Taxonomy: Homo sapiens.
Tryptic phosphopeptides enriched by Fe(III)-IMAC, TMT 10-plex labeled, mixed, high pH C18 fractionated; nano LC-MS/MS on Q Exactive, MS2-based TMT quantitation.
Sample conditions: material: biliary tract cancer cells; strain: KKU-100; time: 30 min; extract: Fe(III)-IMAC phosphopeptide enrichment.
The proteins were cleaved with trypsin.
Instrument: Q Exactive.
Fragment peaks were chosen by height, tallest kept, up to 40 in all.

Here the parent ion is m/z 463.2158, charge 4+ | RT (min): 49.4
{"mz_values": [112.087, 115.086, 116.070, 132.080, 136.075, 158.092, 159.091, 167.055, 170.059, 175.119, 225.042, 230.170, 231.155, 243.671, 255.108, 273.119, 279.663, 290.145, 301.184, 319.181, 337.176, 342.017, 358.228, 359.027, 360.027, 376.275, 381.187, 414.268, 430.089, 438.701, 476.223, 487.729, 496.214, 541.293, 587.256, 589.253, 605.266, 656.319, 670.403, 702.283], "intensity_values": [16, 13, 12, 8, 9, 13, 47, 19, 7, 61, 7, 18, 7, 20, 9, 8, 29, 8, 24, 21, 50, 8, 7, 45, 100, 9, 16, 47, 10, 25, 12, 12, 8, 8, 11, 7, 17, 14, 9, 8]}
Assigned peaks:
175.119 y(1)
290.145 y(2)
476.223 y(3)
605.266 y(4)
381.187 y(5)^2
438.701 y(6)^2
496.214 y(7)^2
589.253 y(8)^2
279.663 b(3)^2
337.176 b(4)^2
487.729 b(6)^2
158.092 y(1)-NH3
273.119 y(2)-NH3
587.256 y(4)-H2O
541.293 b(3)-NH3
656.319 b(4)-NH3
112.087 imm R-NH3
159.091 imm W
230.170 intact tag
Possible sequences:
  [TMT6plex]-RGDDWN[Deamidated]DREWDR | 99%
Modifications: a TMT 6/10/11-plex tag on the N-terminus and deamidation on N6
Formula: C75[13C]4H113N24[15N]O27
Calculated monoisotopic mass: 1848.8342 Da
Intensity explained: 49%
Cleavages seen: 9 of 11
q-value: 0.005
Precursor neutral mass: 1848.834 Da